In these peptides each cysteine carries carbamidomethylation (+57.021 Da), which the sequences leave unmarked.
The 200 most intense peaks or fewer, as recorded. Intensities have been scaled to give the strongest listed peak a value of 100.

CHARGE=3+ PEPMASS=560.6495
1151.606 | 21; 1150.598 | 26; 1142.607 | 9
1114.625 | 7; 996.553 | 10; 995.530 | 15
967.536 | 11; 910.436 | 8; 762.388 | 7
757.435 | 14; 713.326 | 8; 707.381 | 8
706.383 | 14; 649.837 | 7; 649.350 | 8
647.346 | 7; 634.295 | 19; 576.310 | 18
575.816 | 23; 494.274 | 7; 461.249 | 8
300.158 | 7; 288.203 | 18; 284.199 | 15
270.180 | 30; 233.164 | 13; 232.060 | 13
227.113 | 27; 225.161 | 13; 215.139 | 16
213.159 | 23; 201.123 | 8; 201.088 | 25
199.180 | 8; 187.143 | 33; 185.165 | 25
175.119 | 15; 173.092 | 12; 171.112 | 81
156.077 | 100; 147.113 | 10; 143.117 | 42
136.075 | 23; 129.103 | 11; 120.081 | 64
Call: VAVLFPALRPGGFQAH
Conf.: fairly confident
PTMs: none
Elemental formula: C80H122N22O18
Precursor error: -2.4 ppm
Share of listed intensity explained: 54%
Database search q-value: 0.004
Measured neutral mass: 1678.927 Da
Termini: one end was not made by the enzyme
Residues the ladder does not order: V1-A2, P6-R9, P10-Q14
Labelled peaks:
ion	m/z
imm(F)	120.081
a2	143.117
y1	156.077
b2	171.112
internal VL-CO	185.165
internal VL	213.159
y2	227.113
b3	270.180
y11^2	575.816
y12^2	649.350
y7	713.326
y11	1150.598
y11 isotope	1151.606

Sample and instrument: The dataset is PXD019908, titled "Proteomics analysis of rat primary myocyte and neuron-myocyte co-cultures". The biological material was derived from Rattus norvegicus. Sample conditions: material: neonatal cardiomyocyte and sympathetic neuron co-culture cells; treatment: co-culture with sympathetic stellate neurons. Cleavage enzyme: trypsin. Spectra were acquired on Q Exactive.